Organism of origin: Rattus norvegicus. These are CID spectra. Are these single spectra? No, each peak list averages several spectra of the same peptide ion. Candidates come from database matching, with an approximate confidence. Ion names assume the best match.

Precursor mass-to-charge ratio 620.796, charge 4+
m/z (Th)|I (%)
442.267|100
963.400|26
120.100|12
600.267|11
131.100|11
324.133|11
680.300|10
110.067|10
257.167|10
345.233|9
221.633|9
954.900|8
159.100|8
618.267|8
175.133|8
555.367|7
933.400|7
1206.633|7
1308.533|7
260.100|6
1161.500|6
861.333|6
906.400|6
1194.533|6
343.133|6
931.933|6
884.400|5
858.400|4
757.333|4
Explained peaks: 221.63 -> y4²⁺ | 257.17 -> y2-NH3 | 324.13 -> int(GEH) | 345.23 -> y3 | 442.27 -> y4 | 555.37 -> y5 | 600.27 -> b7-H2O | 618.27 -> b7 | 858.40 -> y14²⁺ | 906.40 -> b16²⁺ | 931.93 -> y15²⁺ | 933.40 -> b9-H2O | 954.90 -> b17-NH3²⁺ | 963.40 -> b17²⁺ | 1161.50 -> y20²⁺ | 1206.63 -> y10
Candidate peptides:
- SASGDTVFWGEHFEFNNLPAVR	90%
Modified residues: none | Calculated monoisotopic mass: 2479.1557 Da | Share of listed intensity explained: 71% | Cleavages seen: 8 of 21 | Source protein: Ras/Rap GTPase-activating protein SynGAP (Syngap1, Q9QUH6) | Taxon: Rattus norvegicus